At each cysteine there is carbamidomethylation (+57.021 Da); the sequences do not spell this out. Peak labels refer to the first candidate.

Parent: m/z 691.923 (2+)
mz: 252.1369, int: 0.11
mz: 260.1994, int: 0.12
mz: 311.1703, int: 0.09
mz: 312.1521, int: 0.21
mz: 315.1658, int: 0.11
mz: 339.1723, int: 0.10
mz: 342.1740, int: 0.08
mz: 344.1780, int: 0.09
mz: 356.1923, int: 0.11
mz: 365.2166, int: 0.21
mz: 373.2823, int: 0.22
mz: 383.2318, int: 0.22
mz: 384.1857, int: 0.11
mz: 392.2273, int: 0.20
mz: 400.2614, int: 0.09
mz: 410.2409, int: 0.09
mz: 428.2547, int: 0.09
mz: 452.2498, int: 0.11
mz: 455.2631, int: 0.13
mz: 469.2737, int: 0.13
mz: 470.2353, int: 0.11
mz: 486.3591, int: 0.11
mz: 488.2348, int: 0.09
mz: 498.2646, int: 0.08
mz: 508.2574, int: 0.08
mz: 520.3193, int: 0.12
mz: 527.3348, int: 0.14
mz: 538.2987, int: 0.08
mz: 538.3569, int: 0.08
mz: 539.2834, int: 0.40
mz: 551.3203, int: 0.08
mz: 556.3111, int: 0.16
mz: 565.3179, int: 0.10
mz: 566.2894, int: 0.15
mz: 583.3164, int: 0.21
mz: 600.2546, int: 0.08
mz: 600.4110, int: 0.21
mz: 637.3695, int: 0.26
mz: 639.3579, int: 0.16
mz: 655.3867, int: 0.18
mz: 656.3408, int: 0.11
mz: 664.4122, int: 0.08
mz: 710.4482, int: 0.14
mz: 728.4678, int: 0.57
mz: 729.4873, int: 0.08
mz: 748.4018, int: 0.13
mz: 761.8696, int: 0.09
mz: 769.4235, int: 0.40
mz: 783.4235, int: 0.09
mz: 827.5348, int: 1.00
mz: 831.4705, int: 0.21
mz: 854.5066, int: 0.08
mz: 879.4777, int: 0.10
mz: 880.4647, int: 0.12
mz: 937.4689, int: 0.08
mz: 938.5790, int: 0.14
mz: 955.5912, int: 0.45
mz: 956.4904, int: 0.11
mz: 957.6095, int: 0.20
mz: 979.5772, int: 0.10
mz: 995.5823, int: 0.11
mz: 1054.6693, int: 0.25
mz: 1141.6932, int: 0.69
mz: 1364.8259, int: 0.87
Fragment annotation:
ion	m/z
y2	260.1994
y3	373.2823
y4	486.3591
y5	600.4110
y6	728.4678
y7	827.5348
y8	955.5912
y9	1054.6693
y10	1141.6932
b4	428.2547
b5	556.3111
b6	655.3867
b7	783.4235
y8-17	938.5790
b3-18	311.1703
b3-17	312.1521
b4-18	410.2409
b5-18	538.2987
b5-17	539.2834
b6-18	637.3695
b8-18	879.4777
b8-17	880.4647
int(SVQ)	315.1658
int(QVQ)	356.1923
int(VQVQ)	455.2631
int(QVQN)	470.2353
Rank 1: QISVQVQNLILK
ID confidence: high
Modifications: none
Explained intensity: 52%
Source protein: Chromatin structure-remodeling complex subunit rsc58 (rsc58, Q10412)
Location: 306-317
Residues whose order the peaks leave open: Q1-I2, L11-K12

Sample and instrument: Sample from Schizosaccharomyces pombe 927. Sample details: material: mitochondria; extract: anti-cMyc immunoprecipitate. Digest: trypsin. Analysis was carried out on timsTOF Pro.